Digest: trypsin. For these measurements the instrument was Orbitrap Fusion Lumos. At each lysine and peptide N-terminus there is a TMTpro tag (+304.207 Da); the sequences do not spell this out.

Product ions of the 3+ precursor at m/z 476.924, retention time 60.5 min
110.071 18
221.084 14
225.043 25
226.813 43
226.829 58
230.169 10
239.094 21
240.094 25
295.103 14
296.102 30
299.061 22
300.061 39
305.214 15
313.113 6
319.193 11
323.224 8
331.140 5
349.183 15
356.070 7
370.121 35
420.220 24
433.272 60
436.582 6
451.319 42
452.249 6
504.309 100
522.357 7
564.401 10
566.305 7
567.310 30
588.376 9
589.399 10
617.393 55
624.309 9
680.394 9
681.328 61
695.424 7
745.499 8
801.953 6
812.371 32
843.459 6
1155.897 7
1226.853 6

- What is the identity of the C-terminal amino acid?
  Arginine (R)

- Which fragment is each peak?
  y3+	349.183
y4+	420.220
y6+	624.309
y7+	681.328
y8+	812.371
b1+	433.272
b2+	504.309
b3+	617.393
a3+	589.399
tag ion	305.214

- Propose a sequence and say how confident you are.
  QALMGGFASSR [very strong]

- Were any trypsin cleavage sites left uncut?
  Zero missed sites.

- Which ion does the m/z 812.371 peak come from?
  The m/z 812.371 peak is y8+, meaning the last 8 residues (MGGFASSR), charge 1+.

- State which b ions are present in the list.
  b1, b2 and b3.

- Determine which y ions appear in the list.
  y3, y4, y6, y7 and y8.